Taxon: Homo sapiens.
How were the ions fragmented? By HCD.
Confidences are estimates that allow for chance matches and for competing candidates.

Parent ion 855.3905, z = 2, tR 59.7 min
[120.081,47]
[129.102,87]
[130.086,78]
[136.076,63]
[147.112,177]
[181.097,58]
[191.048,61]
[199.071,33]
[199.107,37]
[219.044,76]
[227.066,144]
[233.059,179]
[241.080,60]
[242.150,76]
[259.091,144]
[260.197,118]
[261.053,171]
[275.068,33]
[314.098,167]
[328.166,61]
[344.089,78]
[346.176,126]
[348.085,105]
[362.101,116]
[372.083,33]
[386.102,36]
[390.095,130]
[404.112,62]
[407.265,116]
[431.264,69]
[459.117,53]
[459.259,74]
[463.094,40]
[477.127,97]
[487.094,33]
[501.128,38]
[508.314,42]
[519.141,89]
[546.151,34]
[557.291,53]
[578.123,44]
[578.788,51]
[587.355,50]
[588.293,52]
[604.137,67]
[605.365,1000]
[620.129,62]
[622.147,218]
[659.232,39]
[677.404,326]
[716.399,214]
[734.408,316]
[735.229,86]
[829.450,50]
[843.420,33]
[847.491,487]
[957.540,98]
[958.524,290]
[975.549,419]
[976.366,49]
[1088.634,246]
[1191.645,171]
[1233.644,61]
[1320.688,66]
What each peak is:
  147.11 y1 +K
  260.20 y2 +I
  407.27 y3 +F
  508.31 y4 +T
  605.37 y5 +P
  734.41 y6 +E
  847.49 y7 +L
  975.55 y8 +Q
  1088.63 y9 +I
  129.10 y1-H2O
  130.09 y1-NH3
  587.36 y5-H2O
  716.40 y6-H2O
  957.54 y8-H2O
  958.52 y8-NH3
  181.10 PT-H2O internal
  199.11 PT internal
  241.08 EE-H2O internal
  242.15 IQ internal
  259.09 EE internal
  328.17 PTF-H2O internal
  346.18 PTF internal
  459.26 PTFI internal
  120.08 F immonium
Candidate sequences:
- [+43.0058]-C[+57.0215]EEC[+57.0215]IQLEPTFIK - 0.90
Intensity explained: 57%
Protein match: Stress-induced-phosphoprotein 1 (STIP1, P31948)
Neutral mass: 1708.766 Da
Order not fixed by the main ion series: C1-C4